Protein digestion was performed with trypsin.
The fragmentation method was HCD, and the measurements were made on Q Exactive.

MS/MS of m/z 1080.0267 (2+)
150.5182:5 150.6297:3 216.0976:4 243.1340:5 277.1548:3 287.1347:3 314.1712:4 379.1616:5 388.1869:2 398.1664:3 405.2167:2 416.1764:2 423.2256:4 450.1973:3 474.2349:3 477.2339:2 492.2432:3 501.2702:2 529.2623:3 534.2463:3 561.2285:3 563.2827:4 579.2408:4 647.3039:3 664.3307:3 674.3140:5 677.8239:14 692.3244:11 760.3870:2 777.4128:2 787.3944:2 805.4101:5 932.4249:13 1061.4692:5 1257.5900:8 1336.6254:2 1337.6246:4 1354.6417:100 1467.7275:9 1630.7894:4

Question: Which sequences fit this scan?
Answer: IEASQYLPPVEPTAEQAC(cam)R (high, 99%)

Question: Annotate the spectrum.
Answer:
* 534.2463 = y4
* 932.4249 = y8
* 1061.4692 = y9
* 1257.5900 = y11
* 1354.6417 = y12
* 677.8239 = y12^2
* 1467.7275 = y13
* 1630.7894 = y14
* 243.1340 = b2
* 314.1712 = b3
* 529.2623 = b5
* 692.3244 = b6
* 805.4101 = b7
* 1336.6254 = y12-18
* 1337.6246 = y12-17
* 674.3140 = b6-18
* 787.3944 = b7-18
* 501.2702 = a5
* 664.3307 = a6
* 777.4128 = a7
* 216.0976 = internal-SQ
* 277.1548 = internal-YL
* 287.1347 = internal-ASQ
* 379.1616 = internal-SQY
* 405.2167 = internal-QYL
* 416.1764 = internal-EASQ
* 423.2256 = internal-PPVE
* 450.1973 = internal-ASQY
* 492.2432 = internal-SQYL

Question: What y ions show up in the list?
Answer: y4, y8, y9, y11, y12, y13 and y14.

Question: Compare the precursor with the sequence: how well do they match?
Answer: A theoretical m/z of 1080.0255 puts the error at +1.1 ppm.

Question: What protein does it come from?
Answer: Uncharacterized protein (LtaPh_1405600, A0A640KBY1, Leishmania tarentolae), residues 48 to 66.